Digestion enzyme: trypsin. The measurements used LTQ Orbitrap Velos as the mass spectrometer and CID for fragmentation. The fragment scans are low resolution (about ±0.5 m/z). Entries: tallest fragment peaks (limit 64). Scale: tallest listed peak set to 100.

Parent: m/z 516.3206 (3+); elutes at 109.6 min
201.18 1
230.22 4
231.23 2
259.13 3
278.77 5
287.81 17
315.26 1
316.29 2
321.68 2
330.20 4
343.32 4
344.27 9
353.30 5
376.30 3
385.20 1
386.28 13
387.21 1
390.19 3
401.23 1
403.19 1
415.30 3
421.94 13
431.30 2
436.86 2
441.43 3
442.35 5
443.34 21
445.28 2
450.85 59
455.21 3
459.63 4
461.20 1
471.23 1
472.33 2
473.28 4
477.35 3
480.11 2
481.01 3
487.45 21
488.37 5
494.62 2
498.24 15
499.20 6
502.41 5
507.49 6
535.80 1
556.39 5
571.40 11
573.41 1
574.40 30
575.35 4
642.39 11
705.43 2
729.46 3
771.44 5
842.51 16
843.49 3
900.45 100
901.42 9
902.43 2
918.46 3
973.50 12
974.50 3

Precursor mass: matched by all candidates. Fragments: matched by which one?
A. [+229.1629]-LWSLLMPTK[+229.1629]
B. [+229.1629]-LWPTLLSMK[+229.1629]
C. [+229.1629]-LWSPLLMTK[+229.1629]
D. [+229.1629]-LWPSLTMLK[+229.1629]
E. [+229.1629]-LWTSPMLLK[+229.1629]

Answer: A
The b and y ions that match come to 10 for A, 4 for B, 3 for C, 3 for D and 4 for E.

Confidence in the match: 0.98
Assignments:
mz,ion
574.40,y3
487.45,b6++
287.81,y3++
842.51,b5
421.94,b5++
973.50,b6
344.27,y4-H2O++
353.30,y4++
556.39,y3-H2O
343.32,b1
575.35,y3 isotope
843.49,b5 isotope
974.50,b6 isotope
729.46,b4
477.35,y2
376.30,y1